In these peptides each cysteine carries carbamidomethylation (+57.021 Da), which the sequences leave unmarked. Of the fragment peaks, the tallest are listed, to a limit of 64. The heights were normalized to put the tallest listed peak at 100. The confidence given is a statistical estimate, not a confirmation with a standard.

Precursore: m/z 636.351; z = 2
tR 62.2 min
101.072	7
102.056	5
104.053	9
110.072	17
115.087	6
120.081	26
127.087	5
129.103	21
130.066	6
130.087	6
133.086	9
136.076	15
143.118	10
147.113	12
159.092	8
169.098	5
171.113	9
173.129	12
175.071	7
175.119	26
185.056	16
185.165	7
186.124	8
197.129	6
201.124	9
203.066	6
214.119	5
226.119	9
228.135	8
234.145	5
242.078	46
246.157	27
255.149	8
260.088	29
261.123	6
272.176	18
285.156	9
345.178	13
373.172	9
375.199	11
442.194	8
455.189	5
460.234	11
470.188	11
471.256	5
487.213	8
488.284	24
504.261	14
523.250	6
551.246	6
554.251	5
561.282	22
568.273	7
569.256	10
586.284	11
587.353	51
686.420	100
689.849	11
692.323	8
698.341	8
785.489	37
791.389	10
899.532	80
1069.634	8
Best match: DSGLNVVVLEAR
Est. probability: 0.99
Elemental formula: C54H94N16O19 | Theoretical neutral mass: 1270.6881 Da | Intensity explained: 63% | Backbone bonds with an ion: 10 of 11 | Organism: Homo sapiens | Residues whose order the peaks leave open: D1-S2
Fragment matches: 102.056 [E immonium]; 143.118 [internal-GL-CO]; 171.113 [internal-GL]; 175.071 [a2]; 175.119 [y1]; 185.056 [b2-H2O]; 186.124 [internal-NV-CO]; 203.066 [b2]; 214.119 [internal-NV]; 228.135 [internal-LN]; 242.078 [b3-H2O]; 246.157 [y2]; 260.088 [b3]; 285.156 [internal-GLN]; 345.178 [a4]; 373.172 [b4]; 375.199 [y3]; 470.188 [b5-NH3]; 471.256 [y4-NH3]; 487.213 [b5]; 488.284 [y4]; 568.273 [b6-H2O]; 569.256 [b6-NH3]; 586.284 [b6]; 587.353 [y5]; 686.420 [y6]; 785.489 [y7]; 899.532 [y8]; 1069.634 [y10]

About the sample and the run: The sample material stems from Homo sapiens. Sample conditions: material: kidney tissue; method: LC-MS/MS, Q Exactive HF. Fragmentation used: HCD.